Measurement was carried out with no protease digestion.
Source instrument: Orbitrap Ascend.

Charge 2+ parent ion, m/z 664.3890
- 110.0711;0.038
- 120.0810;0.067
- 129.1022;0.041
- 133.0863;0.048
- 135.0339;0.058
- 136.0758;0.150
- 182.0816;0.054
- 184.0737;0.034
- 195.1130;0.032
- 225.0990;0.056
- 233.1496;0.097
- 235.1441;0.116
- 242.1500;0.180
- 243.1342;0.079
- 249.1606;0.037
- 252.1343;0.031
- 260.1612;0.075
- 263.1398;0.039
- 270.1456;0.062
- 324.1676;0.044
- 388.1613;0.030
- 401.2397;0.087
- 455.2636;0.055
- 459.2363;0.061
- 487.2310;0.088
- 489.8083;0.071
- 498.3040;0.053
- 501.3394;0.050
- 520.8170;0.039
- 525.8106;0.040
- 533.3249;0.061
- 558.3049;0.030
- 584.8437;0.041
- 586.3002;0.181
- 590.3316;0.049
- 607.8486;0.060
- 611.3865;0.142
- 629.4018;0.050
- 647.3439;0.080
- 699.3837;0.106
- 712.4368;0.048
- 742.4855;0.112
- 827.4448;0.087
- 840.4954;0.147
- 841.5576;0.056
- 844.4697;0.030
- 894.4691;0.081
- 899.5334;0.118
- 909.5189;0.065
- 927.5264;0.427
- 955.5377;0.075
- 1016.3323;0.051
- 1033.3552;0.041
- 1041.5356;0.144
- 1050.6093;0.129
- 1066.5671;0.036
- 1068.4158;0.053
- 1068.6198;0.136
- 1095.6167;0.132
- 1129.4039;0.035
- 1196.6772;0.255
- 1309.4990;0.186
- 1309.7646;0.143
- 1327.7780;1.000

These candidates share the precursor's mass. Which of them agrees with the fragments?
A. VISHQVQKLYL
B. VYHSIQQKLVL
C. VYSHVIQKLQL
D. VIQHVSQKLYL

C.

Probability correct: 99%
Peaks accounted for: 260.1612 (y2); 501.3394 (y4); 629.4018 (y5); 742.4855 (y6); 841.5576 (y7); 489.8083 (y8^2+); 533.3249 (y9^2+); 263.1398 (b2); 487.2310 (b4); 586.3002 (b5); 699.3837 (b6); 827.4448 (b7); 955.5377 (b8); 1068.6198 (b9); 1196.6772 (b10); 242.1500 (y2-H2O); 243.1342 (y2-NH3); 1050.6093 (b9-H2O); 525.8106 (b9-H2O^2+); 590.3316 (b10-NH3^2+); 235.1441 (a2); 459.2363 (a4); 558.3049 (a5); 1327.7780 (parent); 324.1676 (internal SHV); 388.1613 (internal YSH); 498.3040 (internal QKLQ); 110.0711 (imm. H); 136.0758 (imm. Y)